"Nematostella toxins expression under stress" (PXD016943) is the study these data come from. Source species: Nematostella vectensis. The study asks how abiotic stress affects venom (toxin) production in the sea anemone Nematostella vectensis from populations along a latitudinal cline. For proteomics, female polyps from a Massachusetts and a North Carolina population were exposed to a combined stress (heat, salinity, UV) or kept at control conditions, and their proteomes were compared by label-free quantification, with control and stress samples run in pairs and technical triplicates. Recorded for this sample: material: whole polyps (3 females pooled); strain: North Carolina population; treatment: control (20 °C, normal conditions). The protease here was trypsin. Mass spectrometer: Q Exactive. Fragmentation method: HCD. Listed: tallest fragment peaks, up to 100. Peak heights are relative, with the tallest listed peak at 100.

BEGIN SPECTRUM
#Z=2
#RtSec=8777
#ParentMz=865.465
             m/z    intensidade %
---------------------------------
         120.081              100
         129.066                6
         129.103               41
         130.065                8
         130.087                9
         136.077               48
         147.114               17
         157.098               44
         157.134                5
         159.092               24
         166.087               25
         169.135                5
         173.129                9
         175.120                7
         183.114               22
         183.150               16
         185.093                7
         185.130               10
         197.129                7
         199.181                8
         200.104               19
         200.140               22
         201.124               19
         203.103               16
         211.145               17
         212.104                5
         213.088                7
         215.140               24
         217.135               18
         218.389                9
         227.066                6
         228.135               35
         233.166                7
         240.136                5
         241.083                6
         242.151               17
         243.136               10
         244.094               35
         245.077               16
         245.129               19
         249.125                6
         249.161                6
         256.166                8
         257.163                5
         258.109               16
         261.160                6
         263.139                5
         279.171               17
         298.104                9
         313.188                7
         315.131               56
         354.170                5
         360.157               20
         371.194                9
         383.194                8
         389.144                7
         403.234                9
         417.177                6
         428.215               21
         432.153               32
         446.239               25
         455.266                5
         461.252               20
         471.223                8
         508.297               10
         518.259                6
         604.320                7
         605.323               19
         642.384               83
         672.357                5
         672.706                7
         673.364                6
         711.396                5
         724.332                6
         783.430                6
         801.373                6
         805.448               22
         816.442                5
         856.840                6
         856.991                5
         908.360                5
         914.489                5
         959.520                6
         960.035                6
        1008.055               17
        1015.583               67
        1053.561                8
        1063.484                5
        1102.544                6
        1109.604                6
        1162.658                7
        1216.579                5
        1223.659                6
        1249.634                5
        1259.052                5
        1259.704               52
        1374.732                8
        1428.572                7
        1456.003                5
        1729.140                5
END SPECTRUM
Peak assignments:
mz,ion
147.11,y1
642.38,y6
805.45,y7
403.23,y7++
1015.58,y9
508.30,y9++
1162.66,y10
1259.70,y11
1374.73,y12
157.10,b1
228.14,b2
471.22,b4
130.09,y1-NH3
129.10,a1
200.14,a2
315.13,int AQD
360.16,int DPF
383.19,int PGEV
455.27,int PFPL
120.08,imm F
136.08,imm Y
Assignment: (+43.01)-LAQDPFPLYPGEVLK (high)
Modifications: carbamylation on the N-terminus | Molecular formula: C82H124N18O23 | Calculated monoisotopic mass: 1728.9087 Da | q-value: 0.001 | Protein match: Major vault protein (NEMVEDRAFT_v1g190506, A7SJL4) | Residues the ladder does not order: P7-L8, P10-L14